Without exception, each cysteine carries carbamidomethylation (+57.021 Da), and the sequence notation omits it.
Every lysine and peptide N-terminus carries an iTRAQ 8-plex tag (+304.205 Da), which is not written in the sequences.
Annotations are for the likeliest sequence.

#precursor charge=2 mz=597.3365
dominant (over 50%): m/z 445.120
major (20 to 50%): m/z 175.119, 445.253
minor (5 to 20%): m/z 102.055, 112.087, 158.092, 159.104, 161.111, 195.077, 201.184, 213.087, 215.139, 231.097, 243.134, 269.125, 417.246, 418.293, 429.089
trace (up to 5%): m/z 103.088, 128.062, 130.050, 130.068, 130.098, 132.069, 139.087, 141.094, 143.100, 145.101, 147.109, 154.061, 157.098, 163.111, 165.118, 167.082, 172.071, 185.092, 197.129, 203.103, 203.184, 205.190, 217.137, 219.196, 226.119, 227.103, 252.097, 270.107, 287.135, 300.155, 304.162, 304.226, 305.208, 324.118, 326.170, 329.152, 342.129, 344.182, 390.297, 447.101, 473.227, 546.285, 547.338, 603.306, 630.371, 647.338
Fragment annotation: 102.055 is immonium E; 112.087 is immonium R-NH3; 158.092 is y1-NH3; 175.119 is y1; 287.135 is y2-NH3; 304.162 is y2; 305.208 is intact tag; 390.297 is a1; 417.246 is y3; 418.293 is b1; 546.285 is y4; 547.338 is b2; 630.371 is b3-H2O; 647.338 is y5
Peptide call: LETEIER, probability 0.99
Mods: only the fixed ones; Elemental formula: C44[13C]7H88N13[15N]O18; Stretches of unproven order: none

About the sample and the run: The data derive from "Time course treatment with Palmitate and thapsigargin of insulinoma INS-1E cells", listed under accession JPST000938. Sample species: Rattus rattus. Recorded for this sample: material: INS-1E insulinoma cells; strain: INS-1E. Proteins were digested with trypsin. Data were collected with HCD fragmentation on LTQ Orbitrap Velos.